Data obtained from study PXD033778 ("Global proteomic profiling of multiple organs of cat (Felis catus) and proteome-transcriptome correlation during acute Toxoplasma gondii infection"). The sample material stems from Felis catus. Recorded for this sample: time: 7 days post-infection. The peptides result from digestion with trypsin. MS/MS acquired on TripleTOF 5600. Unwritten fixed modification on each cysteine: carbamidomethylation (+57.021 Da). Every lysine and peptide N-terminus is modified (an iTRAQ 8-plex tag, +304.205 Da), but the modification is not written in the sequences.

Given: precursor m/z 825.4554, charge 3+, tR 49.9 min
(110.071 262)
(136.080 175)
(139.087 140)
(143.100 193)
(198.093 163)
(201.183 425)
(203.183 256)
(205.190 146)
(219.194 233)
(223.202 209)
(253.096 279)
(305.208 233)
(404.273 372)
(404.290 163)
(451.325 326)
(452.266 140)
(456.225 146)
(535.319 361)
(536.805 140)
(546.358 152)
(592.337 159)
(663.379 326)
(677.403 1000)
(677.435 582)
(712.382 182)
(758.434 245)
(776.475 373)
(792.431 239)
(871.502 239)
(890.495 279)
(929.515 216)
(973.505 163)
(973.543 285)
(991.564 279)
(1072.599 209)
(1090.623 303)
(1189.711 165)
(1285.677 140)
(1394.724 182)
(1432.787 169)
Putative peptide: VMGALNTVVENLHDPEK (confidence 0.99)
Molecular formula: C94[13C]14H180N28[15N]2O33S
Monoisotopic mass: 2473.3460 Da
Error: -0.7 ppm
Explained intensity: 52%
Observed mass: 2473.344 Da
Order not fixed by the main ion series: V1-M2, E10-N11, P15-E16
Fragment annotation:
110.071: Imm-H
253.096: HD internal
451.325: y(1)
535.319: b(2)
592.337: b(3)
663.379: b(4)
677.403: y(3)
776.475: b(5)
792.431: y(4)
890.495: b(6)
929.515: y(5)
973.543: b(7)-H2O
991.564: b(7)
1072.599: b(8)-H2O
1090.623: b(8)
1189.711: b(9)
1285.677: y(8)
1432.787: b(11)